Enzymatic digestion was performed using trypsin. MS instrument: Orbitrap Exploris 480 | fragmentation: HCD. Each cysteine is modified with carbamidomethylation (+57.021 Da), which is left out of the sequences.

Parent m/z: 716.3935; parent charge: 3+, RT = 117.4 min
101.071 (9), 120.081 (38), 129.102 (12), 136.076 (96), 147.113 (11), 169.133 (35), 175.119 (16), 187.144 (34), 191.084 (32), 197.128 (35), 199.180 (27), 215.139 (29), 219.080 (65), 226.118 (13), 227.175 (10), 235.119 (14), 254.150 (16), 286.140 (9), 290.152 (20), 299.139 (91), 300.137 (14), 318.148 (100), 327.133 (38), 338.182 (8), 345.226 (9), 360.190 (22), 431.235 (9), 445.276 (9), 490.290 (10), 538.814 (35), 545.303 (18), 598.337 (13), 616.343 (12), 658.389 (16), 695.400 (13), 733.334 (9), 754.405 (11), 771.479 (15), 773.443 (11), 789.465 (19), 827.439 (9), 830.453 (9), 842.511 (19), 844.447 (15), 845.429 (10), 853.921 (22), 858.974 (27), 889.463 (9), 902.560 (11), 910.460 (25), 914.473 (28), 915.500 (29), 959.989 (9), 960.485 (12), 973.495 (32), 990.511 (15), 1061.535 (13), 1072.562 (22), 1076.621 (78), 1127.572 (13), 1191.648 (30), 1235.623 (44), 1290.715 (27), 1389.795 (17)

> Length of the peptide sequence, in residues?
21 residues in total.

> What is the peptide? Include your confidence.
{"M(+15.99)AVIGNGVVVDPHALIAEIGR": "confident, 99%"}

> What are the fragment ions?
y1 175.119 | a2 191.084 | internal LI-CO 199.180 | b2 219.080 | internal LI 227.175 | internal PH 235.119 | b3-CH4SO 254.150 | a3 290.152 | b3-H2O 300.137 | b3 318.148 | y3 345.226 | b4 431.235 | y9^2 490.290 | y10^2 538.814 | y5 545.303 | y6 658.389 | y13^2 695.400 | y7 771.479 | y15^2 773.443 | y16^2 830.453 | y8 842.511 | y17^2 858.974 | y10 1076.621 | y11 1191.648 | y12 1290.715 | y13 1389.795
Probable second peptide in the scan: TLEPLAEDNTFSTQFLYR/3 at m/z 715.69, with b2 215.139 | y2 338.182 | y4 598.337 | y6 827.439 | y7 914.473 | y8 1061.535